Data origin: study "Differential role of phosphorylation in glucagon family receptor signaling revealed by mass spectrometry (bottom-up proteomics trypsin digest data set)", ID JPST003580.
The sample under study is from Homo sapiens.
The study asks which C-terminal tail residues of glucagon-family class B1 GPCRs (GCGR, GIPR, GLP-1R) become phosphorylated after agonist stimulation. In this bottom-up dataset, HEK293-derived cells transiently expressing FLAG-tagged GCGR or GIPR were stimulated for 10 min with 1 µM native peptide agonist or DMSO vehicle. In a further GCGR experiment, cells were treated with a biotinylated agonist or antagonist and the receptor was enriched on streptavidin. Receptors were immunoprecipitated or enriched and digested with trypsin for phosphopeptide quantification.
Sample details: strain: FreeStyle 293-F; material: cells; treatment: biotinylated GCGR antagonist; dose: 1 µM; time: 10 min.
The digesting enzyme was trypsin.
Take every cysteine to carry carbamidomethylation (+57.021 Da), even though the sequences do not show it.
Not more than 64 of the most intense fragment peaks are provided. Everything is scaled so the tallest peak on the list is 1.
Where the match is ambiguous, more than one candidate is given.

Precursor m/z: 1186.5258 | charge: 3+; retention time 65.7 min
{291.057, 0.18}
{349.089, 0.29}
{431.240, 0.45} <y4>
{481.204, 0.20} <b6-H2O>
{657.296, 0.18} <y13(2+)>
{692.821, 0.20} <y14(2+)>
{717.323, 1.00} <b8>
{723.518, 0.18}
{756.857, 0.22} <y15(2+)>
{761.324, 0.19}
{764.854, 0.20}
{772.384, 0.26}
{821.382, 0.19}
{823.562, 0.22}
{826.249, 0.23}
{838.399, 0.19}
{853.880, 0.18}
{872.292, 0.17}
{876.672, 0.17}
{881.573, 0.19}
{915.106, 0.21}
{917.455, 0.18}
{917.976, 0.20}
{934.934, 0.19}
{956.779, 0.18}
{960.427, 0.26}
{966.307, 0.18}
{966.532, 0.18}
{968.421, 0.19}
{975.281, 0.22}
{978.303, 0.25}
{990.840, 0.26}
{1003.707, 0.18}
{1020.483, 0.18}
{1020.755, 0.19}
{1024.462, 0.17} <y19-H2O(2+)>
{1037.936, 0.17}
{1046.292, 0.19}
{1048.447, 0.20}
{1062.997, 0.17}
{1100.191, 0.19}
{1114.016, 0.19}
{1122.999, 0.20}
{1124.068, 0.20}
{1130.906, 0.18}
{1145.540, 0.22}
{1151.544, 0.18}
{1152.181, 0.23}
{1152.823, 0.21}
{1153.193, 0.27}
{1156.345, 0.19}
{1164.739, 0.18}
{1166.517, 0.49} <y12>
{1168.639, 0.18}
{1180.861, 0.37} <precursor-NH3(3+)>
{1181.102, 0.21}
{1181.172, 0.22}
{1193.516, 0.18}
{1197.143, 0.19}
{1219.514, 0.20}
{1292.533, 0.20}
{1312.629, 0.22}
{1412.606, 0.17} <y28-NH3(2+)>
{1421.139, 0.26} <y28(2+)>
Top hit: PGAGDTAFPGTGGFSATFDYQQAFGNSTGGFDGQAR - 60%